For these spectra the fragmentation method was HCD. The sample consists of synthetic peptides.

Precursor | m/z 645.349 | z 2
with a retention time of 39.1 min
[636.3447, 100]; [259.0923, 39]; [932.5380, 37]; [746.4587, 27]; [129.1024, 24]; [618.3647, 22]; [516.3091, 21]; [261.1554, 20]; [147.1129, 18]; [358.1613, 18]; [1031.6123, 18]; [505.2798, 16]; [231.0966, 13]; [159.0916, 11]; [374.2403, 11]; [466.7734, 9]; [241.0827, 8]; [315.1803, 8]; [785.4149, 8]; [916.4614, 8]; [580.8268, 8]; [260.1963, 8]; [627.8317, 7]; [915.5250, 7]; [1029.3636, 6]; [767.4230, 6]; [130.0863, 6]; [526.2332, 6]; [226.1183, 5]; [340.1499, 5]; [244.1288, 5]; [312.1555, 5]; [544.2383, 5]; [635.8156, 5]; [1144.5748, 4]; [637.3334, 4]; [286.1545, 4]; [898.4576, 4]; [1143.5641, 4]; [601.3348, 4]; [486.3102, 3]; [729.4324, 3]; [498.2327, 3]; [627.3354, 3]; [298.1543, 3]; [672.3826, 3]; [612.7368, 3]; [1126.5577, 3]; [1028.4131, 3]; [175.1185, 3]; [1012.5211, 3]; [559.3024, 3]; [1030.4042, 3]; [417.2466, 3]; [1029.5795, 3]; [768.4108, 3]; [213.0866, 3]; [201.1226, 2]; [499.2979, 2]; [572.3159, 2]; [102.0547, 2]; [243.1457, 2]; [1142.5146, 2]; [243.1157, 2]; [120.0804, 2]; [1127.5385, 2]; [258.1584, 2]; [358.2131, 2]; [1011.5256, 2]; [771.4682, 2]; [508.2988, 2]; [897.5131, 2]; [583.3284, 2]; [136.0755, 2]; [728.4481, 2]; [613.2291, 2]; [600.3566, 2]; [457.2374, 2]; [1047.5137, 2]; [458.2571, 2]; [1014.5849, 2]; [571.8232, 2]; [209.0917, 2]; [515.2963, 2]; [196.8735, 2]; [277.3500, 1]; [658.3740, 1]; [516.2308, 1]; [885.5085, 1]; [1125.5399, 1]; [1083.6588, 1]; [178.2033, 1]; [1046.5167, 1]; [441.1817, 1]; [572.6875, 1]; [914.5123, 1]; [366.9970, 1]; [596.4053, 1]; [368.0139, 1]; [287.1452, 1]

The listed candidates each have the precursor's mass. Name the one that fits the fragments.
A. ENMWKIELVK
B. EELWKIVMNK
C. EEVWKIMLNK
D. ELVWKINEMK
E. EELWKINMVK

Answer C: EEVWKIMLNK. Matched fragment ions of the b and y series: 3 for A, 7 for B, 16 for C, 3 for D and 7 for E.

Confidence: 99%
Assignments: parent-H2O^2 636.34; b2 259.09; y7 932.54; y6 746.46; y1-H2O 129.10; y5 618.36; y8^2 516.31; y2 261.16; y1 147.11; b3 358.16; y8 1031.61; y4 505.28; a2 231.10; imm W 159.09; y3 374.24; y7^2 466.77; b2-H2O 241.08; internal-WK 315.18; b6 785.41; b7 916.46; y9^2 580.83; y1-NH3 130.09; b4-H2O 526.23; b3-H2O 340.15; y2-NH3 244.13; b4 544.24; internal-VW 286.15; b7-H2O 898.46; y5-NH3 601.33; internal-KIML 486.31; y6-NH3 729.43; b9-NH3 1126.56; b8-NH3 1012.52; internal-WKIM 559.30; y9-NH3^2 572.32; a1 102.05; y2-H2O 243.15; internal-VW-CO 258.16; internal-IML 358.21; b8-H2O 1011.53; y7-NH3^2 458.26; y8-NH3 1014.58; y9-H2O^2 571.82